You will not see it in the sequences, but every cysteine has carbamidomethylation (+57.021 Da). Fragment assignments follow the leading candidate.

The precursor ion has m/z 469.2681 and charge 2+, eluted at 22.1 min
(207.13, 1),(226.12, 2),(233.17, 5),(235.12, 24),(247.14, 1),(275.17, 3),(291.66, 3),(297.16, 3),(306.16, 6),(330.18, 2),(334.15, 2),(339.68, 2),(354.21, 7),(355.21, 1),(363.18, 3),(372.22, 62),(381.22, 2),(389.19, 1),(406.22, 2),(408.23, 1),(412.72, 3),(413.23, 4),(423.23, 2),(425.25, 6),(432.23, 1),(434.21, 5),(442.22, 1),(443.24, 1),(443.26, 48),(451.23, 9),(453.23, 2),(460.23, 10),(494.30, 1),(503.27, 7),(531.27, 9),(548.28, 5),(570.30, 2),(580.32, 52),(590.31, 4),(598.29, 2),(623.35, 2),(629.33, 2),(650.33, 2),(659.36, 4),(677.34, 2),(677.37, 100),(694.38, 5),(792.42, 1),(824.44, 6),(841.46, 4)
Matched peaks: 275.17 = y3 | 372.22 = y4 | 443.26 = y5 | 580.32 = y6 | 677.37 = y7 | 824.44 = y8 | 412.72 = y8 2+ | 354.21 = y4-H2O | 233.17 = a2 | 207.13 = PH-CO internal | 226.12 = APG internal | 235.12 = PH internal | 306.16 = PHA internal | 363.18 = HAPG internal | 453.23 = FPHA internal | 460.23 = PHAPG internal | 531.27 = PHAPGA internal
Top hit: LFPHAPGAK
Estimated confidence: 0.99
Modifications: none
Elemental formula: C45H68N12O10
Theoretical neutral mass: 936.5181 Da
Bonds covered: 6 of 8
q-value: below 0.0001
Protein match: Putative NADH dehydrogenase/NAD(P)H nitroreductase CCNA_00059 (CCNA_00059, B8GXF0)
Measured neutral mass: 936.522 Da

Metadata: Biological source: Caulobacter vibrioides NA1000. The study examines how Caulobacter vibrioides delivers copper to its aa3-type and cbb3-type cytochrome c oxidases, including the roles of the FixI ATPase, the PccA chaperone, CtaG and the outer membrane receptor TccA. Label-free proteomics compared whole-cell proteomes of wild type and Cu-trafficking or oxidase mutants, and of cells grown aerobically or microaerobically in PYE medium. Sample conditions: strain: NA1000; material: whole cells. Digestion protease: trypsin. Run on timsTOF Pro.